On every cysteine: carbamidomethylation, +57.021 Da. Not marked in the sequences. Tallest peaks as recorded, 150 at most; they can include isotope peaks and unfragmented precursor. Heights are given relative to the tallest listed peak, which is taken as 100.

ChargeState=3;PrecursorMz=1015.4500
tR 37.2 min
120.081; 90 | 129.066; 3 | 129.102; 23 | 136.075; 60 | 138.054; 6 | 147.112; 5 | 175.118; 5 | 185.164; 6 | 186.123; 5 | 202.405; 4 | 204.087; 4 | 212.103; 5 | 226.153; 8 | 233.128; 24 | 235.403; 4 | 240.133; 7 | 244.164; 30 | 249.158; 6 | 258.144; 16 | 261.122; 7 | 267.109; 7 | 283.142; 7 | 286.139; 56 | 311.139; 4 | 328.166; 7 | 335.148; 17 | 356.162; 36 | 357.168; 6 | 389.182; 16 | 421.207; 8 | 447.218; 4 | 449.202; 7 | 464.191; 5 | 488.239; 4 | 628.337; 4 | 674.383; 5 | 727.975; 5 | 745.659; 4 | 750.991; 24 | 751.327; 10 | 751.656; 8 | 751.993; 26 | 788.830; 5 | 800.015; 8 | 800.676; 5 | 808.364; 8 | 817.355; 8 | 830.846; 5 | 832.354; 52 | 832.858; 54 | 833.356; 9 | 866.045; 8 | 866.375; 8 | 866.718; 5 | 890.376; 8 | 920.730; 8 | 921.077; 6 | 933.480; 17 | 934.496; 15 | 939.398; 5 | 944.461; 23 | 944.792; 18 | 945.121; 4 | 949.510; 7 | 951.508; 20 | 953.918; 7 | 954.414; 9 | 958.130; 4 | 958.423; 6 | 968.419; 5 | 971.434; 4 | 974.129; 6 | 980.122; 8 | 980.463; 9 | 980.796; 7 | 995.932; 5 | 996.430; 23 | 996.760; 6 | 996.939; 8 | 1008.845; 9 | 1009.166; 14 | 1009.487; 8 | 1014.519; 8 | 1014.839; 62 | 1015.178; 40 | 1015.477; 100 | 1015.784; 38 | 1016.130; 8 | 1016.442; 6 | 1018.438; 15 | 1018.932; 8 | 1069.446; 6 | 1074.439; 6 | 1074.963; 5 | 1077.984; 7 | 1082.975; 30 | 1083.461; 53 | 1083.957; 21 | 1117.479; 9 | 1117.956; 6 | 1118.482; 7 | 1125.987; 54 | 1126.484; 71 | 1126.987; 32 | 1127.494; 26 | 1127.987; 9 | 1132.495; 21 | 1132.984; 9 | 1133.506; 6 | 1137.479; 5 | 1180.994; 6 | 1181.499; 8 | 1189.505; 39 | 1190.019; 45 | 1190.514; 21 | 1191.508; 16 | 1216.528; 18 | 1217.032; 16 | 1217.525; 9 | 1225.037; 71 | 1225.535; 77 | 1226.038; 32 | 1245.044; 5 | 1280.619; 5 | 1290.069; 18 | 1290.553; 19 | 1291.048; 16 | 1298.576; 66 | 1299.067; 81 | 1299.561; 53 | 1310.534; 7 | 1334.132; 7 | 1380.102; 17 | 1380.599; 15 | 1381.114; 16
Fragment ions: 175.118 (y1 +R), 832.354 (y13^2), 953.918 (y15^2 +KD), 1018.438 (y16^2 +E), 1132.495 (y18^2 +VE), 1189.505 (y19^2 +N), 1225.037 (y20^2 +A), 1298.576 (y21^2 +F), 1380.102 (y22^2 +Y), 286.139 (b3 +GDL), 449.202 (b4 +Y), 1074.439 (y17-NH3^2), 1180.994 (y19-NH3^2), 1216.528 (y20-NH3^2), 1290.069 (y21-NH3^2), 258.144 (a3), 421.207 (a4), 283.142 (int. YF-CO), 311.139 (int. YF), 120.081 (immonium F), 136.075 (immonium Y), 832.858 (y13^2 isotope), 833.356 (y13^2 2nd isotope), 954.414 (y15^2 isotope), 1018.932 (y16^2 isotope), 1181.499 (y19-NH3^2 isotope), 1217.032 (y20-NH3^2 isotope), 1217.525 (y20-NH3^2 2nd isotope), 1225.535 (y20^2 isotope), 1226.038 (y20^2 2nd isotope), 1299.067 (y21^2 isotope), 1299.561 (y21^2 2nd isotope), 1380.599 (y22^2 isotope)
Leading candidate: GDLYFANVEEKDSRNDYCCFAAFPR (confidence 90%)
PTMs: only the fixed ones; Calculated monoisotopic mass: 3043.3229 Da; Mass error: +1.7 ppm; Matched intensity: 40%; Bond coverage: 9 of 24; Organism: Homo sapiens

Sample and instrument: Organism of origin: Homo sapiens. Sample details: material: urine; clinical group: healthy; extract: protein fraction (ultrafiltration retentate, digested); fraction: fraction 7-9; method: LC-MS/MS, Q Exactive. MS2 fragmentation method: HCD.